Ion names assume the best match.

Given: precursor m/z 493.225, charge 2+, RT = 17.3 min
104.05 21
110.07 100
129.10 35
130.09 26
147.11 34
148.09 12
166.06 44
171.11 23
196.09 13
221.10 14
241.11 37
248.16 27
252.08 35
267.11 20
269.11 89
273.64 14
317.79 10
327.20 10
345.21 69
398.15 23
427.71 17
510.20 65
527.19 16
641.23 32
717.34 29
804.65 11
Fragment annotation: y1 147.11 | y2 248.16 | y3 345.21 | y6 717.34 | y7++ 427.71 | b2 269.11 | b3 398.15 | b4 527.19 | b5 641.23 | y1-H2O 129.10 | y1-NH3 130.09 | y3-H2O 327.20 | a2 241.11 | int. HE 267.11 | int. HEEN 510.20 | imm(M) 104.05 | imm(H) 110.07
Suggested sequence: MHEENPTK (99%)
PTMs: none; Monoisotopic mass: 984.4335 Da; Intensity explained: 79%; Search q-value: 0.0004; Neutral mass: 984.435 Da; Order not fixed by the main ion series: none

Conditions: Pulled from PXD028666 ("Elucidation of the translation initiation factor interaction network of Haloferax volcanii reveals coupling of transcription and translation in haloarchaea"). The origin of the sample is Haloferax volcanii. The study maps the protein-protein interaction network of archaeal translation initiation factors and RNA polymerase subunits in Haloferax volcanii. N-terminally His6-tagged baits were overproduced in deletion or wild-type strains, affinity isolated under high salt, and co-isolated proteins identified by LC-MS/MS, with DHFR-overproducing and empty-vector strains as negative controls, in three biological replicates. Nickel-chelating Sepharose affinity eluates dialyzed, trypsin digested, C18 desalted; nanoLC on 50 cm C18 column, Orbitrap Velos Pro, data-dependent CID or HCD MS/MS; Proteome Discoverer SEQUEST search. Experimental condition: material: cytoplasmic extract, nickel affinity eluate; extract: His6-tag co-affinity isolation, tryptic digest. Peptides were produced with trypsin as the protease. Peptides were fragmented with HCD and the spectra were recorded on LTQ Orbitrap Velos.